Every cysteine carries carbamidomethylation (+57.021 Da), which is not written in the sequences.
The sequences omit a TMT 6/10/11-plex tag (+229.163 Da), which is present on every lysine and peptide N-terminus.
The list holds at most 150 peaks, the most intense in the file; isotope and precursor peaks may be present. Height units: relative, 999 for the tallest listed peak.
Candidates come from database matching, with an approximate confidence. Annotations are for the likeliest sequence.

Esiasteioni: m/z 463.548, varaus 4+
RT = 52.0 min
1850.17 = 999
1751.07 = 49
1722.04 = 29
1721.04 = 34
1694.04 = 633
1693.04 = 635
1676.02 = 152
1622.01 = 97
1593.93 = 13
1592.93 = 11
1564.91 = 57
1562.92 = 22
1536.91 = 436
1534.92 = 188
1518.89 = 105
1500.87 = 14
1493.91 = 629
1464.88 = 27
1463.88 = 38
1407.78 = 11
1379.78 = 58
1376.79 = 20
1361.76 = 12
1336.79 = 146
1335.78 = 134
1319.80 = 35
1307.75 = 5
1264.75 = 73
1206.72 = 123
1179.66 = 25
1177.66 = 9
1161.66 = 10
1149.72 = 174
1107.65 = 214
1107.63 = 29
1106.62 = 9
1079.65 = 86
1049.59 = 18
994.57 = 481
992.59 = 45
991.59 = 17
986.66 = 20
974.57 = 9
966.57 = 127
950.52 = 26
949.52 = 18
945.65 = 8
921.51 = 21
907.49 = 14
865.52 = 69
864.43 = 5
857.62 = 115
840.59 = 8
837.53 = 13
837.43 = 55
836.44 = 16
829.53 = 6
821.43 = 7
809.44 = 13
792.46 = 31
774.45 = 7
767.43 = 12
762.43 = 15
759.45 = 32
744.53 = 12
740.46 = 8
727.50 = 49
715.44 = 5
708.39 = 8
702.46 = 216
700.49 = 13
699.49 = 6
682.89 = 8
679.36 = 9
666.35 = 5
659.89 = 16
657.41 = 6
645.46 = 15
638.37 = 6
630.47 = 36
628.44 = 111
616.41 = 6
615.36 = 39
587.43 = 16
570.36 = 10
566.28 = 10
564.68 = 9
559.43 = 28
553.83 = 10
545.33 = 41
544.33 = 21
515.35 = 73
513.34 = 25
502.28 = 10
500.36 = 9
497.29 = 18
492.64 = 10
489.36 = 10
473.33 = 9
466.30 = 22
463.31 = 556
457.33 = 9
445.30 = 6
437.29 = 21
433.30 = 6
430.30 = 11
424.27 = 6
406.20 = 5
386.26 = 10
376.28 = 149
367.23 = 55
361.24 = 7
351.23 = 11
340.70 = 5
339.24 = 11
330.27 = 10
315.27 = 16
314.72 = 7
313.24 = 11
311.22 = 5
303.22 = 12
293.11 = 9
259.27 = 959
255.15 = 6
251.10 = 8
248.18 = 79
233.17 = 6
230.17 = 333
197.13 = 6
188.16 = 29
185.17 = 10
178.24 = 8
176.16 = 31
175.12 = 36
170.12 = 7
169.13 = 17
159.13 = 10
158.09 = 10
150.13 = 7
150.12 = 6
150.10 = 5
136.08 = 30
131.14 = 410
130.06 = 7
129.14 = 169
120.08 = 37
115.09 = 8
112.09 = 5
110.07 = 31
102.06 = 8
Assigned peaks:
376.28 y1 +K
645.46 y3 +LR
744.53 y4 +V
857.62 y5 +I
986.66 y6 +E
1149.72 y7 +Y
1264.75 y8 +D
587.43 b1 +K
702.46 b2 +D
865.52 b3 +Y
994.57 b4 +E
1107.65 b5 +I
1206.72 b6 +V
1319.80 b7 +L
492.64 b8³⁺ +R
515.35 y2-NH3
628.44 y3-NH3
314.72 y3-NH3²⁺
727.50 y4-NH3
840.59 y5-NH3
559.43 a1
837.53 a3
966.57 a4
1079.65 a5
406.20 YEI internal
102.06 immonium E
112.09 immonium R-NH3
136.08 immonium Y
230.17 tag ion
129.14 reporter
131.14 reporter
Assignment: KDYEIVLRK (99%)
Elemental formula: C77[13C]12H150N17[15N]3O21; Matched intensity: 30%; Bond coverage: 8 of 8; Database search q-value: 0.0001; Protein's organism: Bacillus subtilis; Neutral mass: 1850.163 Da

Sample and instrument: Source species: Bacillus subtilis PY79. Recorded for this sample: strain: PY79; material: mature spores; extract: high pH reversed-phase peptide fraction; fraction: 6. Protein digestion was performed with trypsin. Instrument for these spectra: Orbitrap Fusion.